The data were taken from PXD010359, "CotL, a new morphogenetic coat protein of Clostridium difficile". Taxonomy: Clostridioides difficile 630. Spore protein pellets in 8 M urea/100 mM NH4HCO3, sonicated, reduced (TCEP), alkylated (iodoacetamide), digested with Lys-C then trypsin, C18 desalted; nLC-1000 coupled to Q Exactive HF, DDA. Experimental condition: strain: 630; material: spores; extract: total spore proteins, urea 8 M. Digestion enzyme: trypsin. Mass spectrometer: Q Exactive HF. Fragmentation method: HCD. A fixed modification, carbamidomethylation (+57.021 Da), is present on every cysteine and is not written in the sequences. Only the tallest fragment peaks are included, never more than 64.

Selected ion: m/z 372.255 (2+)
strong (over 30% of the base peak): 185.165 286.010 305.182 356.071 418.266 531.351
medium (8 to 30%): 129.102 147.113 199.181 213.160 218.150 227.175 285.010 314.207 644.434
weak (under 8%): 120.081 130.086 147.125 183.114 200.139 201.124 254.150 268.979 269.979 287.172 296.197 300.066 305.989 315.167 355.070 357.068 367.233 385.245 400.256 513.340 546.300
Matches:
#1 VIILSAK - 99%
Explained intensity: 77% | Backbone bonds with an ion: 6 of 6 | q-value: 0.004 | Source protein: Stage III sporulation protein AA (spoIIIAA, Q18B54) | Residues: 295-301 | Organism: Clostridioides difficile | Measured neutral mass: 742.495 Da | Order not fixed by the main ion series: none
Labelled peaks: y1 147.113; y2 218.150; y3 305.182; y4 418.266; y5 531.351; y6 644.434; b2 213.160; y1-H2O 129.102; y1-NH3 130.086; y2-H2O 200.139; y2-NH3 201.124; y3-H2O 287.172; y4-H2O 400.256; y5-H2O 513.340; y6-NH3^2 314.207; a2 185.165; internal II-CO 199.181; internal II 227.175; internal ILSA 385.245